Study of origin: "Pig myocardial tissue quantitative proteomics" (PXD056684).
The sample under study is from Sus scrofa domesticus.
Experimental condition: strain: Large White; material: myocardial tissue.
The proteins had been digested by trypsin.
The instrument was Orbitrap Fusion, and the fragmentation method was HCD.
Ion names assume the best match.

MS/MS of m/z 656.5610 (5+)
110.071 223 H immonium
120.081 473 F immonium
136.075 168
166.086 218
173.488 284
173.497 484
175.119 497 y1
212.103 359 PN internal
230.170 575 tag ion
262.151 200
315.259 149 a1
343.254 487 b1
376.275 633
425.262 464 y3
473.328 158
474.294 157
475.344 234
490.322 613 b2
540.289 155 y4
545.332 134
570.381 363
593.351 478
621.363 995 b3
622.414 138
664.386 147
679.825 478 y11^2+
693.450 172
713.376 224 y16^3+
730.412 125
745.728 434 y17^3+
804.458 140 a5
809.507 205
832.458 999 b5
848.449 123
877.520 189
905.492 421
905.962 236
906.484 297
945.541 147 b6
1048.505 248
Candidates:
#1 [TMT6plex]-LFMPNLVPPK[TMT6plex]IPDGERVDFDDIHR	0.90
PTMs: a TMT 6/10/11-plex tag on the N-terminus and a TMT 6/10/11-plex tag on K10 | Calculated mass: 3277.7687 Da | Error: -0.0 ppm | Backbone bonds with an ion: 11 of 23 | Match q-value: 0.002 | Protein's organism: Sus scrofa | Order not shown by the fragments: P4-N5, P9-D13, G14-D20, I22-H23